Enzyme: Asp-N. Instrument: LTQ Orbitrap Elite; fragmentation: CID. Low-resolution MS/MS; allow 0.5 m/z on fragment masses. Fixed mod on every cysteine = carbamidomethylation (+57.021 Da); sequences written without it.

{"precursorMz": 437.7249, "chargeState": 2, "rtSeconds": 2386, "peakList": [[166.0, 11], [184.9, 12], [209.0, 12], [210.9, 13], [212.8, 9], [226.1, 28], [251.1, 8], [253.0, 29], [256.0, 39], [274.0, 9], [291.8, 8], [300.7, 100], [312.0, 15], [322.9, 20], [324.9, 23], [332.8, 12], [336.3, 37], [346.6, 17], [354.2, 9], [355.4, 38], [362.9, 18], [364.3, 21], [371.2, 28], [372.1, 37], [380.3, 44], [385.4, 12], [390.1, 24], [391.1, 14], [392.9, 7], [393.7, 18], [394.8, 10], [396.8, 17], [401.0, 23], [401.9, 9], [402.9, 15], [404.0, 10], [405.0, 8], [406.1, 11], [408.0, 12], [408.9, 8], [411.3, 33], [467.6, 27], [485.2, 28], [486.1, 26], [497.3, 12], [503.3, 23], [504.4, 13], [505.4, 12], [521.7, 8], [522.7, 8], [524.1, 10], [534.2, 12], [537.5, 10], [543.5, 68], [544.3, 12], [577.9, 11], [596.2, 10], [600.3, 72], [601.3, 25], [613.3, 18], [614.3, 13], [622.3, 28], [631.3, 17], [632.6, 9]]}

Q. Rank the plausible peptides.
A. DKQLHSF [almost certain, 99%]

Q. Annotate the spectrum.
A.
- 166.0: y1
- 226.1: b2-H2O
- 253.0: y2
- 354.2: b3-H2O
- 372.1: b3
- 380.3: y6²⁺
- 390.1: y3
- 485.2: b4
- 503.3: y4
- 622.3: b5
- 631.3: y5